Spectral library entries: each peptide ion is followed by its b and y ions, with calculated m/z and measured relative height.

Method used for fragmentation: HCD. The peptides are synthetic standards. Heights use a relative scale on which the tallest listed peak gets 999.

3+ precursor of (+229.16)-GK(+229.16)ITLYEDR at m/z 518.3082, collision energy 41
175.119/999 [y1];
287.192/50 [b1];
290.146/519 [y2];
322.728/100 [b2^2+];
379.270/120 [b3^2+];
419.188/40 [y3];
429.794/519 [b4^2+];
486.336/400 [b5^2+];
567.868/150 [b6^2+];
582.252/80 [y4];
632.389/110 [b7^2+];
633.866/20 [y8^2+];
644.450/10 [b2];
689.903/160 [b8^2+];
695.336/70 [y5];
757.534/10 [b3];
796.384/90 [y6];
858.581/20 [b4];
909.468/60 [y7];
971.665/10 [b5]

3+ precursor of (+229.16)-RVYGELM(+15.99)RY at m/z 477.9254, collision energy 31
182.081/270 [y1];
193.639/350 [b1^2+];
243.174/80 [b2^2+];
324.705/70 [b3^2+];
338.182/160 [y2];
353.216/80 [b4^2+];
386.271/50 [b1];
417.737/999 [b5^2+];
474.279/719 [b6^2+];
485.218/150 [y3];
547.797/170 [b7^2+];
598.302/150 [y4];
727.344/40 [y5];
784.366/90 [y6];
834.467/90 [b5];
947.551/30 [b6]

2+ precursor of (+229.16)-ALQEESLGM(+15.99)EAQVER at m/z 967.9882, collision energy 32
175.119/779 [y1];
301.207/999 [b1];
304.162/130 [y2];
403.230/120 [y3];
414.291/779 [b2];
531.289/110 [y4];
542.350/559 [b3];
568.274/20 [y10^2+];
602.326/539 [y5];
671.393/470 [b4];
731.368/150 [y6];
800.435/480 [b5];
878.404/20 [y7];
887.467/340 [b6];
1000.551/280 [b7];
1048.509/40 [y9];
1057.573/160 [b8];
1135.541/90 [y10];
1204.608/30 [b9];
1264.584/70 [y11];
1333.651/60 [b10];
1393.626/60 [y12];
1404.688/30 [b11];
1521.685/50 [y13];
1532.746/30 [b12];
1631.815/10 [b13];
1634.769/50 [y14];
1760.857/30 [b14]

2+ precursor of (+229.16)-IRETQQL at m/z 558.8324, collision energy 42
132.102/725 [y1];
260.160/145 [y2];
343.254/387 [b1];
365.226/612 [b4^2+];
429.256/902 [b5^2+];
493.285/999 [b6^2+];
499.355/193 [b2];
729.446/500 [b4];
774.410/354 [y6];
857.504/451 [b5]

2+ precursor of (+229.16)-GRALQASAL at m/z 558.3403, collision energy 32
132.102/170 [y1];
203.139/290 [y2];
290.171/60 [y3];
314.211/100 [b4^2+];
361.208/30 [y4];
378.240/280 [b5^2+];
413.758/230 [b6^2+];
457.274/939 [b7^2+];
489.267/20 [y5];
492.793/999 [b8^2+];
514.330/30 [b3];
627.414/40 [b4];
755.473/50 [b5];
826.510/70 [b6];
913.542/60 [b7];
984.579/40 [b8]

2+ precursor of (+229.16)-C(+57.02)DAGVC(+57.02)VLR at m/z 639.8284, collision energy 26
175.119/669 [y1];
288.203/40 [y2];
387.271/40 [y3];
390.201/180 [b1];
505.228/989 [b2];
547.302/50 [y4];
576.265/100 [b3];
633.286/110 [b4];
646.370/20 [y5];
703.392/120 [y6];
732.355/310 [b5];
774.429/999 [y7];
889.456/220 [y8];
892.385/290 [b6];
991.454/380 [b7];
1104.538/410 [b8]

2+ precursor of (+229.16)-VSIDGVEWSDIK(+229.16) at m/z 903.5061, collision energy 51
329.239/999 [b1];
376.276/450 [y1];
416.271/909 [b2];
489.360/300 [y2];
529.355/120 [b3];
604.387/30 [y3];
644.382/639 [b4];
691.419/30 [y4];
701.403/380 [b5];
800.472/70 [b6];
929.514/30 [b7]

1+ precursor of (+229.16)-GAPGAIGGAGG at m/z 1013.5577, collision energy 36
133.061/10 [y2];
204.098/20 [y3];
261.119/10 [y4];
287.192/420 [b1];
318.141/30 [y5];
358.229/999 [b2];
431.225/50 [y6];
455.282/50 [b3];
502.262/10 [y7];
512.303/330 [b4];
583.340/819 [b5];
656.336/180 [y9];
696.424/220 [b6];
727.373/20 [y10];
753.446/110 [b7];
810.467/110 [b8];
881.504/60 [b9];
938.526/20 [b10]

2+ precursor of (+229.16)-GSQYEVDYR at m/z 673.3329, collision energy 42
175.119/380 [y1];
287.192/80 [b1];
338.182/999 [y2];
374.224/100 [b2];
453.209/40 [y3];
502.282/260 [b3];
552.278/60 [y4];
665.346/130 [b4];
681.320/20 [y5];
794.388/170 [b5];
844.384/20 [y6];
893.457/20 [b6];
1008.484/110 [b7];
1059.474/10 [y8]

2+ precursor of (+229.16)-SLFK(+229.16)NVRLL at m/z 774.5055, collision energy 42
132.102/120 [y1];
317.202/999 [b1];
401.287/310 [y3];
430.286/699 [b2];
467.810/160 [b4^2+];
500.355/170 [y4];
524.831/450 [b5^2+];
559.866/140 [y7^2+];
574.366/250 [b6^2+];
577.355/340 [b3];
614.398/210 [y5];
652.416/440 [b7^2+];
708.958/90 [b8^2+];
971.656/120 [y6];
1048.656/150 [b5];
1118.725/260 [y7];
1147.724/160 [b6];
1231.809/150 [y8]